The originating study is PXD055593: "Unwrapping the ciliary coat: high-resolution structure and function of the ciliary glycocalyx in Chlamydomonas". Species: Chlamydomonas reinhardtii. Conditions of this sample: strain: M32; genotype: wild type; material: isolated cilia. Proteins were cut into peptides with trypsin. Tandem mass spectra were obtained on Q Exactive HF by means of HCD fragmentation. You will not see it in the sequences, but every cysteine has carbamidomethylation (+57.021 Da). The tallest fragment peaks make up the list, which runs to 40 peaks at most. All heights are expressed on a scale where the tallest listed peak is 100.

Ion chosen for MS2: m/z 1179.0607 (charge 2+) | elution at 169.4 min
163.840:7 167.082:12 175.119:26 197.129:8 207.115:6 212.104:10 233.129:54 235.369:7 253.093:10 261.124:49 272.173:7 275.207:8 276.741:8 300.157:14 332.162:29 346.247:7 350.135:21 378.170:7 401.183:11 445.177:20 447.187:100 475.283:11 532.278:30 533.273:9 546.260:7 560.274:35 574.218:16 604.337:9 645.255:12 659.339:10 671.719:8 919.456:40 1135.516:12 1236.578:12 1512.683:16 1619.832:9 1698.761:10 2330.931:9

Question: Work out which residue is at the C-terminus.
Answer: The residue is lysine (K).

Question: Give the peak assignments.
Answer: {"275.21": "y2 +KK", "346.25": "y3 +A", "475.28": "y4 +E", "604.34": "y5 +E", "919.46": "y8 +PSM", "1135.52": "y10 +SE", "1236.58": "y11 +T", "1512.68": "y13 +FE", "1698.76": "y14 +W", "261.12": "b2 +PY", "332.16": "b3 +A", "447.19": "b4 +D", "560.27": "b5 +L", "659.34": "b6 +V", "233.13": "a2", "532.28": "a5", "300.16": "ADL internal", "350.14": "YAD internal", "445.18": "EPSM internal", "574.22": "PSMEE internal", "645.26": "PSMEEA internal"}

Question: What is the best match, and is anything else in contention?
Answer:
#1 PYADLVWFETSEPSMEEAKK | high, 99%

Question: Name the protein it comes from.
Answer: isocitrate lyase (CHLRE_06g282800v5, A8J244), residues 264 to 283; the same sequence is also encoded elsewhere (other genes: 1).

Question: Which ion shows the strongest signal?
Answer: The peak at m/z 447.187 is assigned to b4, which represents the first 4 residues (PYAD), charge 1+.